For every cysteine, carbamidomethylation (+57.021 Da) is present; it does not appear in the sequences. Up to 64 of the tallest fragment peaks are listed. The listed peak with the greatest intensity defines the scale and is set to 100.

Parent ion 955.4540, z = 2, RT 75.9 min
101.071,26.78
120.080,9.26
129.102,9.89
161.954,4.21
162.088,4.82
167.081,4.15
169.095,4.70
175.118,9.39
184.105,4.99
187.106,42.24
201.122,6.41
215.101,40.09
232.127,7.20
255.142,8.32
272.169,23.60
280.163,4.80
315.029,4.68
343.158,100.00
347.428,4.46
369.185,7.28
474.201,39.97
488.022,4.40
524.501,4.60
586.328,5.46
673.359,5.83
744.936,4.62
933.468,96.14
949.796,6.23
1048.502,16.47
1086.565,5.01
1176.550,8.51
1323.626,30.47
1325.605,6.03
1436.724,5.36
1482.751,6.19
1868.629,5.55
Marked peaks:
175.118	y1
272.169	y2
586.328	y5
673.359	y6
933.468	y8
1048.502	y9
1176.550	y10
1323.626	y11
1436.724	y12
215.101	b2
343.158	b3
474.201	b4
255.142	y2-17
369.185	y3-17
187.106	a2
201.122	internal-SL
101.071	Imm-Q
120.080	Imm-F
Putative IDs: {"DVQMIFQDPYSSLNPR": "99%"}
Mods: none
Calculated mass: 1908.9040 Da
Precursor error: -5.5 ppm
Share of listed intensity explained: 83%
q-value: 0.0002
Source protein: Oligopeptide ABC transporter ATP-binding protein (SCO5480, O86575)
Position in protein: 128-143
Taxon: Streptomyces coelicolor

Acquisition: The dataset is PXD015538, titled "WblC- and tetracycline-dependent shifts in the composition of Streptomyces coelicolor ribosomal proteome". Taxonomy: Streptomyces coelicolor A3(2). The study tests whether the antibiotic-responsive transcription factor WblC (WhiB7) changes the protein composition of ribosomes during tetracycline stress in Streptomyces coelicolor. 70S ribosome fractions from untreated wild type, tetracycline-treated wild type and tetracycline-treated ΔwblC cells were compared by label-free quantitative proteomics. YEME cultures treated with 0.25 µg/ml tetracycline for 2 h; 70S ribosomes purified by sucrose gradient, urea denatured, reduced, alkylated, trypsin digested, C18 cleaned; nanoLC C18 100 min gradient, Q Exactive HCD, label-free quantification in MaxQuant. The sample: strain: A3(2); material: 70S ribosome fraction; genotype: wild type; treatment: untreated. The proteins were cleaved with trypsin. The peptide ions were fragmented by HCD; the mass spectrometer was Q Exactive.